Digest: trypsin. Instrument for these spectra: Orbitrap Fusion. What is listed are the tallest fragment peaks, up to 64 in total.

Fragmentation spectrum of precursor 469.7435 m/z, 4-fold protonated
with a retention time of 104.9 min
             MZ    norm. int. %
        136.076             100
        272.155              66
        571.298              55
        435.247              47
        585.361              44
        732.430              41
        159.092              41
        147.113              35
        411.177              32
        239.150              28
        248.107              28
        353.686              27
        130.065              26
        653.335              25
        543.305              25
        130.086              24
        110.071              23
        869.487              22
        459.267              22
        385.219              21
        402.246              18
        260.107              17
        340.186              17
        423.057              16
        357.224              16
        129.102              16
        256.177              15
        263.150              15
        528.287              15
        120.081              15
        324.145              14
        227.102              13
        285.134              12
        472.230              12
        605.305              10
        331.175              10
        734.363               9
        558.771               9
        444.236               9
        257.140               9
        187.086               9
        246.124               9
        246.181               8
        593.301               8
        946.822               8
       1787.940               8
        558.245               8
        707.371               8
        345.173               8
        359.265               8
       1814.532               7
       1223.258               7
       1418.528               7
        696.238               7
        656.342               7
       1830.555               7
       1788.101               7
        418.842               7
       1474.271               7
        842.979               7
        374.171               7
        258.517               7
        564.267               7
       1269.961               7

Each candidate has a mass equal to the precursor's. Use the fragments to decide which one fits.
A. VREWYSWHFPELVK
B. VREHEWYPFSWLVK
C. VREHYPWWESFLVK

Result: A, VREWYSWHFPELVK.

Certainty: firm
Peaks accounted for: 147.11 y1 | 246.18 y2 | 359.27 y3 | 585.36 y5 | 732.43 y6 | 869.49 y7 | 435.25 y7++ | 528.29 y8++ | 653.34 y10++ | 256.18 b2 | 385.22 b3 | 571.30 b4 | 734.36 b5 | 129.10 y1-H2O | 130.09 y1-NH3 | 239.15 b2-NH3 | 120.08 b2-NH3++ | 357.22 a3 | 543.31 a4 | 227.10 int PE | 257.14 int HF-CO | 285.13 int HF | 324.15 int WH | 340.19 int PEL | 374.17 int FPE | 411.18 int SWH | 472.23 int REW | 558.25 int SWHF | 110.07 H immonium | 136.08 Y immonium | 159.09 W immonium